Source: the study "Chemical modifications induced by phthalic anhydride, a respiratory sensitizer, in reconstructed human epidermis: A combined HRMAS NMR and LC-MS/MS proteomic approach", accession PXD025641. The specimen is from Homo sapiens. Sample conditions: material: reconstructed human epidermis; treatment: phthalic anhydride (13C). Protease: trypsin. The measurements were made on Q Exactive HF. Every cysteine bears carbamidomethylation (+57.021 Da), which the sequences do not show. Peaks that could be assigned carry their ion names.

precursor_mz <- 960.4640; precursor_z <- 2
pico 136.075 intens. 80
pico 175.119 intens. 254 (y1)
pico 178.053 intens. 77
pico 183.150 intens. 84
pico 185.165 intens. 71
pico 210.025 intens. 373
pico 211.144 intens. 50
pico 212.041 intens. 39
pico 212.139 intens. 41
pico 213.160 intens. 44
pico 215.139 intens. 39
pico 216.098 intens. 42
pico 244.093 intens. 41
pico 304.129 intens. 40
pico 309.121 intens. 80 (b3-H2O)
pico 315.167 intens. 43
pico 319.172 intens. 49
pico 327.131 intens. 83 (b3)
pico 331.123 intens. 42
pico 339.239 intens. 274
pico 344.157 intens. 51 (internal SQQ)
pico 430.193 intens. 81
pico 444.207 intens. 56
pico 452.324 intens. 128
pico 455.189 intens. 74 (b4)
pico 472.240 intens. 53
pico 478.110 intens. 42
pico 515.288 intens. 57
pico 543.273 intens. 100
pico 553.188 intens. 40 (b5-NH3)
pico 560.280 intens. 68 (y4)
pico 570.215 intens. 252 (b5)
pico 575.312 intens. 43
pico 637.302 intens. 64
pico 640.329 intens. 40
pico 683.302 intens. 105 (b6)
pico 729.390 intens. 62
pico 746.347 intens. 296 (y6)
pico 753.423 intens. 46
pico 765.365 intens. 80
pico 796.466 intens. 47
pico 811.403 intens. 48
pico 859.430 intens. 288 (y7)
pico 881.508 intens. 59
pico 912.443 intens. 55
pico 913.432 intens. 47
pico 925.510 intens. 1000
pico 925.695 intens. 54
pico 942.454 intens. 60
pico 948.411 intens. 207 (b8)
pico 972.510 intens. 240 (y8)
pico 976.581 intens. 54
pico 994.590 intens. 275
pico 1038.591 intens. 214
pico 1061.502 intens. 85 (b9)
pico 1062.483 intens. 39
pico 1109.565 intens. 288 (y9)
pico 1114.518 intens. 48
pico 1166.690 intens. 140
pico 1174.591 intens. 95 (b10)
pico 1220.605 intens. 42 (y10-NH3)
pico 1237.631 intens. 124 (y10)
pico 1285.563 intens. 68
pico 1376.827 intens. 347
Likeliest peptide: [-17.0265]-QSQQDLQHLLGEQQER (99%)
Calculated monoisotopic mass: 1918.9133 Da; Bonds covered: 10 of 15; From protein: Trichohyalin (TCHH, Q07283); Species: Homo sapiens; Measured neutral mass: 1918.913 Da
Likely also present: VLDSGAPIKIPVGPETLGR/2 at m/z 960.05, with b2 213.160, b5 472.240, y5 575.312, b7 640.329, y7 729.390, b9 881.508, y9 925.510, b10 994.590, y10 1038.591, y11 1166.690, y13 1376.827